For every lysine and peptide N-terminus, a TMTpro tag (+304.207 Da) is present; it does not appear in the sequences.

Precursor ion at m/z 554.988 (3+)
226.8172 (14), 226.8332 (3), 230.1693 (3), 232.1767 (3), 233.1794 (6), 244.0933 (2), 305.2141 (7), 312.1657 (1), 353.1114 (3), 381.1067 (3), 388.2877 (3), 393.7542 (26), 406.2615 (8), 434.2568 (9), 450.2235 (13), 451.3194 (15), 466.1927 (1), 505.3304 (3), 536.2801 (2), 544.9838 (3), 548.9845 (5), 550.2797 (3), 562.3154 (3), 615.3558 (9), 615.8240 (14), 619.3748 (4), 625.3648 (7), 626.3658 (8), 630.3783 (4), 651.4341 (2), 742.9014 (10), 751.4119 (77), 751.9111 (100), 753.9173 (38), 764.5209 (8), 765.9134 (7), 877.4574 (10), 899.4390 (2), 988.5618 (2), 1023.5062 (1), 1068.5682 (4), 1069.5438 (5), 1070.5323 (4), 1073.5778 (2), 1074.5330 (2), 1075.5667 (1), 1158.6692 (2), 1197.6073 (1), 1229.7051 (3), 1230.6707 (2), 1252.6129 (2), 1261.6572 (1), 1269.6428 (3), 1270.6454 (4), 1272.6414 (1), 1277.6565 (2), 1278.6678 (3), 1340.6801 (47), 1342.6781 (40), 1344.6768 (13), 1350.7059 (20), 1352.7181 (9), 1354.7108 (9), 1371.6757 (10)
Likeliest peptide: EAGLSDLSLK plus a sodium ion in place of a proton (+21.982 Da), site not determined
ID confidence: about even
Not ruled out: nothing close
Measured neutral mass: 1661.942 Da
What each peak is: cleaved tag = 305.21 | a(1) = 406.26 | b(1) = 434.26 | y(1) = 451.32 | p-H2O^3 = 548.98 | b(3) = 562.32 | y(9)^2 = 615.36 | y(3) = 651.43 | y(4) = 764.52 | b(6) = 899.44 | y(6) = 988.56 | y(8) = 1158.67 | y(9) = 1229.71

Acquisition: The digest was prepared with trypsin. The experiment used Orbitrap Fusion Lumos as its mass spectrometer.